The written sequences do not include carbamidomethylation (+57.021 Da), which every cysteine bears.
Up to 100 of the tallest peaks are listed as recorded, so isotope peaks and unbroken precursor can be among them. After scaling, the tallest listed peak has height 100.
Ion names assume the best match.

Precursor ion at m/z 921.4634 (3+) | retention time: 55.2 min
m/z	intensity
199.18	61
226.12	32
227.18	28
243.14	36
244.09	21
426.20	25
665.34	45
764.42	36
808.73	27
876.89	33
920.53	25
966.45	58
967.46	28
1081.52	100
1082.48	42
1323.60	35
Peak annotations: 199.18 a2; 227.18 b2; 243.14 NK internal; 665.34 y5; 764.42 y6; 966.45 y8; 967.46 y8 13C; 1081.52 y19-NH3^2
Best hit: LLNKDQTVVNENANKDSDVFNTQR
Estimated confidence: 60%
Not ruled out: other, probability 40%

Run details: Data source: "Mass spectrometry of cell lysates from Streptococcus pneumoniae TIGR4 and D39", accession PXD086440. Species listed for the study: Streptococcus pneumoniae TIGR4 and Streptococcus pneumoniae D39. The sample: strain: TIGR4; genotype: wild type; material: cell lysate; extract: size-exclusion fractions 4-5, >10 kDa, SDS-PAGE band. The sample was digested using trypsin. These spectra were measured on Q Exactive HF.